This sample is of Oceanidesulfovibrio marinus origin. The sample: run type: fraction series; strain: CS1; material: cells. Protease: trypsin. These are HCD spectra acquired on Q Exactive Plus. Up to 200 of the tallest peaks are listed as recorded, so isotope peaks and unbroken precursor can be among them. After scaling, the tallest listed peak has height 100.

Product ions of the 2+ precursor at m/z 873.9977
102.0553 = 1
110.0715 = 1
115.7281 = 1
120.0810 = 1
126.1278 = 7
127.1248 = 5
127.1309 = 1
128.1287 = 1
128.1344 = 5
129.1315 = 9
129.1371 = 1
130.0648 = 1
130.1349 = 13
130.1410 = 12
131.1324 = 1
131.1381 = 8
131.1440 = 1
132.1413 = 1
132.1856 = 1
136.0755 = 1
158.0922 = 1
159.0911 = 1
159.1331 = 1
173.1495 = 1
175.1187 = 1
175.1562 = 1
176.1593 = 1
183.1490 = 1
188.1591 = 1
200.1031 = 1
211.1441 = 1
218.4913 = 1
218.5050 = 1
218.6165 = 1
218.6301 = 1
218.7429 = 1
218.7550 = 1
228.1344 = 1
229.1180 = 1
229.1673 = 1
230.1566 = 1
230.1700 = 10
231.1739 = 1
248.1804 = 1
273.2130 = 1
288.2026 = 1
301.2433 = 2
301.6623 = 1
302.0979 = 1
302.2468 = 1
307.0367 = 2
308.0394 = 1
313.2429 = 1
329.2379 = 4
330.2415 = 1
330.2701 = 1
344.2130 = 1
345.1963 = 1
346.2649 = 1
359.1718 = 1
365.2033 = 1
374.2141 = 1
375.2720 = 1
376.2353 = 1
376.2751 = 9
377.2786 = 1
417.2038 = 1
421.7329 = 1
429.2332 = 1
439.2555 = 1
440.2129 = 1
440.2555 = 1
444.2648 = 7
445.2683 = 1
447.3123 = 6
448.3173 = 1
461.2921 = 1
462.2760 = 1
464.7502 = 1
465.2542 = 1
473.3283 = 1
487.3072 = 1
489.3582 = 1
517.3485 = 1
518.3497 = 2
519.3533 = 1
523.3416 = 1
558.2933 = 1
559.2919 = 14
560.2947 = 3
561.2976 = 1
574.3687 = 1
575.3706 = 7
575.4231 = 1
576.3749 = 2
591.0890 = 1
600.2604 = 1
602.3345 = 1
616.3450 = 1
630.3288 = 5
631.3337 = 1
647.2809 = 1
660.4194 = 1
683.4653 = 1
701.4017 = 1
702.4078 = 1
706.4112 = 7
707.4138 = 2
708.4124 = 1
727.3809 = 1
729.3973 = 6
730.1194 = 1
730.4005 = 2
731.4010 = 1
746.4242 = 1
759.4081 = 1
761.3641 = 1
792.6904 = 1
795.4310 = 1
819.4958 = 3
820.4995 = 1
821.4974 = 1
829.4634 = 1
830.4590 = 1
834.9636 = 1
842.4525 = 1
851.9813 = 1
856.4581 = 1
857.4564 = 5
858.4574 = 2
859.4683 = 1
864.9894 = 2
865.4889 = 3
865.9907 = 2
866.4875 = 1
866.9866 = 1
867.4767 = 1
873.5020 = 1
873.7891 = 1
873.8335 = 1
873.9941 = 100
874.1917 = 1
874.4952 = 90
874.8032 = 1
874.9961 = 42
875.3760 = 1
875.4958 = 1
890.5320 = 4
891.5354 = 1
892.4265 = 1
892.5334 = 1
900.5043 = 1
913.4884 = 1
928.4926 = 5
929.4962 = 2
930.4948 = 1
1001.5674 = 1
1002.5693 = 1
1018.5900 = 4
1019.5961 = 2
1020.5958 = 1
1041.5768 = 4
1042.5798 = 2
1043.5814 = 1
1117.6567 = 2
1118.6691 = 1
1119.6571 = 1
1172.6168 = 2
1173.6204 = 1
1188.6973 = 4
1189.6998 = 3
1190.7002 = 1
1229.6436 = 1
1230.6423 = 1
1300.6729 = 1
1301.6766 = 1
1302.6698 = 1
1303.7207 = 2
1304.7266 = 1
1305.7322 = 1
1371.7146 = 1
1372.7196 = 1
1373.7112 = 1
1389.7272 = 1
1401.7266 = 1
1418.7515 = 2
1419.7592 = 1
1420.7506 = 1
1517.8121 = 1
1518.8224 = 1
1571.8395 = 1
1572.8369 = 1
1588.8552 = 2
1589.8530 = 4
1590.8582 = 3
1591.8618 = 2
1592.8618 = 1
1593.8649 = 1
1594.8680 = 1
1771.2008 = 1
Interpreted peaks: 376.28 y1 +K[TMT6plex]; 447.31 y2 +A; 518.35 y3 +A; 575.37 y4 +G; 706.41 y5 +M; 819.50 y6 +I; 890.53 y7 +A; 1018.59 y8 +Q; 1117.66 y9 +V; 1188.70 y10 +A; 1303.72 y11 +D; 1418.75 y12 +D; 329.24 b1 +[TMT6plex]-V; 444.26 b2 +D; 559.29 b3 +D; 630.33 b4 +A; 729.40 b5 +V; 857.46 b6 +Q; 928.49 b7 +A; 1041.58 b8 +I; 1172.62 b9 +M; 1229.64 b10 +G; 1300.67 b11 +A; 1371.71 b12 +A; 1001.57 y8-NH3; 1401.73 y12-NH3; 301.24 a1; 602.33 a4; 701.40 a5; 829.46 a6; 864.99 parent-H2O²⁺; 865.49 parent-NH3²⁺; 873.99 parent²⁺; 200.10 internal-QA; 228.13 internal-VQ; 302.10 internal-DDA; 230.17 whole tag; 126.13 reporter ion; 127.12 reporter ion; 127.13 reporter ion; 128.13 reporter ion; 128.13 reporter ion; 129.13 reporter ion; 129.14 reporter ion; 130.13 reporter ion; 130.14 reporter ion; 131.13 reporter ion; 131.14 reporter ion; 131.14 reporter ion; 132.14 reporter ion isotope; 231.17 whole tag isotope; 302.25 a1 isotope; 330.24 b1 isotope; 377.28 y1 isotope; 445.27 b2 isotope; 448.32 y2 isotope; 519.35 y3 isotope; 560.29 b3 isotope; 561.30 b3 2nd isotope; 576.37 y4 isotope; 631.33 b4 isotope; 702.41 a5 isotope; 707.41 y5 isotope; 708.41 y5 2nd isotope; 730.40 b5 isotope; 731.40 b5 2nd isotope; 820.50 y6 isotope; 821.50 y6 2nd isotope; 858.46 b6 isotope; 859.47 b6 2nd isotope; 865.99 parent-NH3²⁺ isotope; 866.49 parent-NH3²⁺ 2nd isotope; 866.99 parent-NH3²⁺ 3rd isotope; 874.50 parent²⁺ isotope; 875.00 parent²⁺ 2nd isotope; 875.50 parent²⁺ 3rd isotope; 891.54 y7 isotope; 892.53 y7 2nd isotope; 929.50 b7 isotope; 930.49 b7 2nd isotope; 1002.57 y8-NH3 isotope; 1019.60 y8 isotope; 1020.60 y8 2nd isotope; 1042.58 b8 isotope; 1043.58 b8 2nd isotope; 1118.67 y9 isotope; 1173.62 b9 isotope; 1189.70 y10 isotope; 1190.70 y10 2nd isotope; 1230.64 b10 isotope; 1301.68 b11 isotope; 1302.67 b11 2nd isotope; 1304.73 y11 isotope; 1305.73 y11 2nd isotope; 1372.72 b12 isotope; 1373.71 b12 2nd isotope; 1419.76 y12 isotope; 1420.75 y12 2nd isotope
Possible peptides:
- [TMT6plex]-VDDAVQAIMGAAK[TMT6plex] (99%)
PTMs: a TMT 6/10/11-plex tag on the N-terminus and a TMT 6/10/11-plex tag on K13 | Calculated monoisotopic mass: 1745.9752 Da | Error: +3.3 ppm | Matched intensity: 91% | Source protein: P-II family nitrogen regulator (DQK91_05065, A0A6P1ZLM6) | Protein's organism: Oceanidesulfovibrio marinus | Precursor neutral mass: 1745.981 Da